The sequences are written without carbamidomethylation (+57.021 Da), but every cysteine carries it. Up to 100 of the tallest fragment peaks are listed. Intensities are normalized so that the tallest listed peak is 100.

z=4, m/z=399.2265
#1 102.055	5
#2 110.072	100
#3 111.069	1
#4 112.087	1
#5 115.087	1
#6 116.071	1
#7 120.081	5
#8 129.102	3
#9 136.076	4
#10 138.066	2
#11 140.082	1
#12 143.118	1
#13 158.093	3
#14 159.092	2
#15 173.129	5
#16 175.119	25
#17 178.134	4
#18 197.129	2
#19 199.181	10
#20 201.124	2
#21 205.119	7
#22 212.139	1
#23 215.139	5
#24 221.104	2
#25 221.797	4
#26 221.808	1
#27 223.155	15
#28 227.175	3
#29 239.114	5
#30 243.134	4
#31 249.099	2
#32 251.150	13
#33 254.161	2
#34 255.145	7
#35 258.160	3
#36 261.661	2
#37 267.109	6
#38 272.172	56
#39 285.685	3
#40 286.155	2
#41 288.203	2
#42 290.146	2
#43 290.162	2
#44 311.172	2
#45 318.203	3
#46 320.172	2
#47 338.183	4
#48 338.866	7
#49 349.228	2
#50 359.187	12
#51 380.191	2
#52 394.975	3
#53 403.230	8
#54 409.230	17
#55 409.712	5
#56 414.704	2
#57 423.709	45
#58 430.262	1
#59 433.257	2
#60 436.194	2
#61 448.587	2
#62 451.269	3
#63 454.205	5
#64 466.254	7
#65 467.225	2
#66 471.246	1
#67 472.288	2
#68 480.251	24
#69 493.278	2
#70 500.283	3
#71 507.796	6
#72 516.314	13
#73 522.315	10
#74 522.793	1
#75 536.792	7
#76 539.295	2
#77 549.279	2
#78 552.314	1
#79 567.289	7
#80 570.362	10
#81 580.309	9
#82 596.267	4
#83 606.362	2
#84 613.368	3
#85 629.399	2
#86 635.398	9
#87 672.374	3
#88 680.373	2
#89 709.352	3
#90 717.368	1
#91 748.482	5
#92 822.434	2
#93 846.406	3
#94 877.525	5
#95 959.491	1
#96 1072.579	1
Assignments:
| m/z | ion |
|---|---|
| 102.055 | Imm-E |
| 110.072 | Imm-H |
| 112.087 | Imm-R-NH3 |
| 158.093 | y1-NH3 |
| 173.129 | internal IS-CO |
| 175.119 | y1 |
| 199.181 | internal IL-CO |
| 201.124 | internal IS |
| 205.119 | y3++ |
| 215.139 | internal LE-CO |
| 223.155 | a2 |
| 227.175 | internal IL |
| 239.114 | internal EH-CO |
| 243.134 | internal LE |
| 249.099 | internal EH-H2O |
| 251.150 | b2 |
| 254.161 | y2-H2O |
| 255.145 | y2-NH3 |
| 261.661 | y4++ |
| 267.109 | internal EH |
| 272.172 | y2 |
| 318.203 | y5++ |
| 320.172 | b3-H2O |
| 338.183 | b3 |
| 338.866 | y8+++ |
| 359.187 | b6++ |
| 380.191 | internal LEH |
| 394.975 | parent-NH3++++ |
| 409.230 | y3 |
| 414.704 | b7-H2O++ |
| 423.709 | b7++ |
| 430.262 | y7-H2O++ |
| 433.257 | b4-H2O |
| 448.587 | y11+++ |
| 451.269 | b4 |
| 467.225 | internal SLEH |
| 471.246 | b8-H2O++ |
| 480.251 | b8++ |
| 493.278 | internal HEIL |
| 507.796 | y8++ |
| 522.315 | y4 |
| 536.792 | b9++ |
| 552.314 | a5 |
| 580.309 | b5 |
| 635.398 | y5 |
| 672.374 | y11++ |
| 717.368 | b6 |
| 748.482 | y6 |
| 846.406 | b7 |
| 877.525 | y7 |
| 959.491 | b8 |
| 1072.579 | b9 |
Interpretation: HISLEHEILLHPR [99%]
PTMs: none; Formula: C72H116N22O19; Monoisotopic mass: 1592.8787 Da; Matched intensity: 77%; Taxon: Homo sapiens

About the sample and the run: Species: Homo sapiens. Recorded for this sample: material: kidney tissue; method: LC-MS/MS, Q Exactive HF. Fragmentation: HCD.